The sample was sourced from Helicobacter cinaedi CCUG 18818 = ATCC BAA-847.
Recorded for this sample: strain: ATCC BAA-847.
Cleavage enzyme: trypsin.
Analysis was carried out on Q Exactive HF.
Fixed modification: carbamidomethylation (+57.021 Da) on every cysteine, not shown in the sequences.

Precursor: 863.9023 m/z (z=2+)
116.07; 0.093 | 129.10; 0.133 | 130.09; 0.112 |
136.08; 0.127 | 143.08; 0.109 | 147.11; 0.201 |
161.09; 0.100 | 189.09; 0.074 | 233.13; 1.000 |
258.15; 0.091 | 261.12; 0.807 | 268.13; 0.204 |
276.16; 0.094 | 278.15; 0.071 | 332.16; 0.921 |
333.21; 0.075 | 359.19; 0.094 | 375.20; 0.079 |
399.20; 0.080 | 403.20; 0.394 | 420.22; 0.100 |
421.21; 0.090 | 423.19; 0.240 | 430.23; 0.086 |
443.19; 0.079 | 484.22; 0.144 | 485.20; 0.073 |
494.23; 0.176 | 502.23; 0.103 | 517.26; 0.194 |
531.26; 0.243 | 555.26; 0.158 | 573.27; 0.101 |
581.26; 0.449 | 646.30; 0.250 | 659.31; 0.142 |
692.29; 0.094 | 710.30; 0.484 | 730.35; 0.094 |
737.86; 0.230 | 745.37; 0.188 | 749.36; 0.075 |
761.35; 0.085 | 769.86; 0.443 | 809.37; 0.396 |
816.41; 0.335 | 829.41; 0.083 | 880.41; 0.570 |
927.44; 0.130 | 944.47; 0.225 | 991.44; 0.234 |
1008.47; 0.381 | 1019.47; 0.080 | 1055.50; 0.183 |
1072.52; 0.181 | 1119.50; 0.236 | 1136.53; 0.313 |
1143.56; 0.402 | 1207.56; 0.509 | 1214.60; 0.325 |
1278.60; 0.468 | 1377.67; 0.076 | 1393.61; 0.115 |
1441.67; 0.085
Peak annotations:
- 129.10: y1-18
- 130.09: y1-17
- 136.08: imm Y
- 143.08: int. AA
- 147.11: y1
- 161.09: a2
- 189.09: b2
- 233.13: int. PY-28
- 258.15: a3
- 261.12: int. PY
- 268.13: b3-18
- 276.16: y2
- 332.16: int. PYA
- 359.19: y3-64
- 399.20: int. AAQQ
- 403.20: int. PYAA
- 423.19: y3
- 430.23: y4-64
- 494.23: y4
- 502.23: b5-18
- 517.26: y5-64
- 531.26: int. PYAAQ
- 573.27: b6-18
- 581.26: y5
- 646.30: y6-64
- 659.31: int. PYAAQQ
- 692.29: y6-18
- 710.30: y6
- 737.86: y14-64^2
- 745.37: y7-64
- 761.35: y14-17^2
- 769.86: y14^2
- 809.37: y7
- 816.41: y8-64
- 880.41: y8
- 944.47: y9-64
- 991.44: y9-17
- 1008.47: y9
- 1072.52: y10-64
- 1119.50: y10-17
- 1136.53: y10
- 1143.56: y11-64
- 1207.56: y11
- 1214.60: y12-64
- 1278.60: y12
- 1377.67: y13-64
- 1441.67: y13
Assignment: STPYAAQQAVESAM[Oxidation]EK
Chance of being right: 0.99
Modified residues: oxidation on M14; Monoisotopic mass: 1725.7880 Da; Share of listed intensity explained: 88%; Protein: Small ribosomal subunit protein uS11 (rpsK, A0AAI8QFQ7); Species: Helicobacter cinaedi; Residues the ladder does not order: S1-T2